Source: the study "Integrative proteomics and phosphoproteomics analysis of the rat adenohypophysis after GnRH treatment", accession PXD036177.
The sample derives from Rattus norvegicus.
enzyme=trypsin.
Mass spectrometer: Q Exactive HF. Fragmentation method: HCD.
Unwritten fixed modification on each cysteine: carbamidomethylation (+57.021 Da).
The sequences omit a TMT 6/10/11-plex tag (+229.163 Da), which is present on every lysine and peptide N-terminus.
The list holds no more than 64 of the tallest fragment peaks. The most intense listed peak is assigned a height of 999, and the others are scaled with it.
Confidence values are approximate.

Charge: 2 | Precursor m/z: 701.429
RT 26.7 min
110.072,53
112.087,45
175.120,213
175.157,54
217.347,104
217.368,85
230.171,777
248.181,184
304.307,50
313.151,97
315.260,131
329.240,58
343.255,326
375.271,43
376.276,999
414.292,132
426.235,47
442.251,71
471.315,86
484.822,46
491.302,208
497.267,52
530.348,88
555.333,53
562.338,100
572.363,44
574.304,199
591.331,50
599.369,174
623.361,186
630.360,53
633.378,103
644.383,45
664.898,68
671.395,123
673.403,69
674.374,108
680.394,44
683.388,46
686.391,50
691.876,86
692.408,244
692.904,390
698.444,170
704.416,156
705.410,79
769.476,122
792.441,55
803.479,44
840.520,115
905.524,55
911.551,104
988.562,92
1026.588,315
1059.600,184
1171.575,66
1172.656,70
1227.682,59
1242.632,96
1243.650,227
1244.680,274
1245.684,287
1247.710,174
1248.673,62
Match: VIQQAAGEK, high
Mods: only the fixed ones; Calculated monoisotopic mass: 1400.8393 Da; Explained intensity: 37%; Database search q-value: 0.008; Measured neutral mass: 1400.843 Da; Stretches of unproven order: I2-Q4, G7-E8
Interpreted peaks: 376.276 is y1 | 562.338 is y3 | 633.378 is y4 | 704.416 is y5 | 329.240 is b1 | 698.444 is b4 | 769.476 is b5 | 840.520 is b6 | 1026.588 is b8 | 692.904 is parent-NH3^2+ | 230.171 is intact tag